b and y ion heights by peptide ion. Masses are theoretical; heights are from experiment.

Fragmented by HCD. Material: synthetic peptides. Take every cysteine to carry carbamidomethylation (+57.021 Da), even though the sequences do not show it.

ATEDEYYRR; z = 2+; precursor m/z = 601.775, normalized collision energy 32
173.092	17	b2
175.119	35	y1
302.135	1	b3
329.177	18	y4^2+
331.220	2	y2
393.698	100	y5^2+
417.162	5	b4
451.212	35	y6^2+
494.283	4	y3
515.733	13	y7^2+
546.204	4	b5
566.257	20	y8^2+
657.347	6	y4
709.268	1	b6
786.389	3	y5
901.416	4	y6
1028.432	12	b8
1030.459	3	y7

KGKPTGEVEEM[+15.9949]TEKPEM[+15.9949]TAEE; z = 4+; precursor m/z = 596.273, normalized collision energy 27
148.060	100	y1
277.103	30	y2
314.219	5	b3
348.140	5	y3
399.229	6	b8^2+
401.529	6	b11^3+
449.188	3	y4
463.751	12	b9^2+
528.272	19	b10^2+
601.790	26	b11^2+
645.301	23	b17^3+
652.314	19	b12^2+
678.983	42	b18^3+
698.383	5	b7
702.662	17	b19^3+
716.835	17	b13^2+
745.677	9	b20^3+
780.882	7	b14^2+
797.452	7	b8
893.930	8	b16^2+
926.494	8	b9
967.448	10	b17^2+
1017.972	7	b18^2+
1053.490	5	b19^2+
1055.537	6	b10

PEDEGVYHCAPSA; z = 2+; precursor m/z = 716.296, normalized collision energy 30
177.087	7	y2
227.103	35	b2
274.140	100	y3
342.130	28	b3
345.177	12	y4
464.196	5	b8^2+
471.172	11	b4
505.208	4	y5
528.194	6	b5
544.211	24	b9^2+
579.730	22	b10^2+
627.262	13	b6
628.256	6	b11^2+
642.266	15	y6
671.772	6	b12^2+
790.325	4	b7
805.330	11	y7
927.384	14	b8
961.420	8	y9
1087.415	12	b9
1090.462	8	y10
1158.452	42	b10
1205.489	17	y11
1334.532	11	y12

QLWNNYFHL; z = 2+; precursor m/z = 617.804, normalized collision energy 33
132.102	3	y1
242.150	21	b2
269.161	100	y2
404.193	1	y6^2+
416.229	30	y3
428.229	7	b3
497.233	3	y7^2+
552.257	8	b8^2+
579.293	19	y4
693.336	22	y5
807.378	49	y6
993.458	54	y7
1106.542	5	y8

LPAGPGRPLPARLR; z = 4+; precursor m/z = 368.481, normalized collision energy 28
175.119	2	y1
211.144	2	b2
306.701	2	y5^2+
373.719	2	b8^2+
378.240	5	y10^3+
397.247	29	y11^3+
411.769	5	y7^2+
420.926	100	y12^3+
430.261	1	b9^2+
453.277	98	y13^3+
566.857	3	y10^2+
595.367	17	y11^2+
612.394	1	y5
630.886	19	y12^2+

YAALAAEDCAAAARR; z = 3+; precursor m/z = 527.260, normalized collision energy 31
175.119	4	y1
235.108	37	b2
306.145	21	b3
388.203	25	y7^2+
445.717	7	y8^2+
510.238	5	y9^2+
545.757	33	y10^2+
561.303	2	b6
581.275	78	y11^2+
637.817	40	y12^2+
673.336	100	y13^2+
708.854	33	y14^2+
775.399	2	y7

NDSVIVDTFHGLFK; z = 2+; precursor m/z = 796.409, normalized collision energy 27
147.113	7	y1
230.077	39	b2
294.181	10	y2
317.109	27	b3
407.265	2	y3
416.178	41	b4
464.287	14	y4
529.262	24	b5
532.282	3	y9^2+
588.824	11	y10^2+
601.346	12	y5
628.330	6	b6
638.358	6	y11^2+
681.874	23	y12^2+
739.388	7	y13^2+
743.357	2	b7
748.414	7	y6
844.405	2	b8
849.462	22	y7
964.489	56	y8
991.473	1	b9
1063.557	97	y9
1128.532	4	b10
1176.641	100	y10
1185.553	2	b11
1275.710	17	y11
1298.638	7	b12
1362.742	9	y12
1445.706	5	b13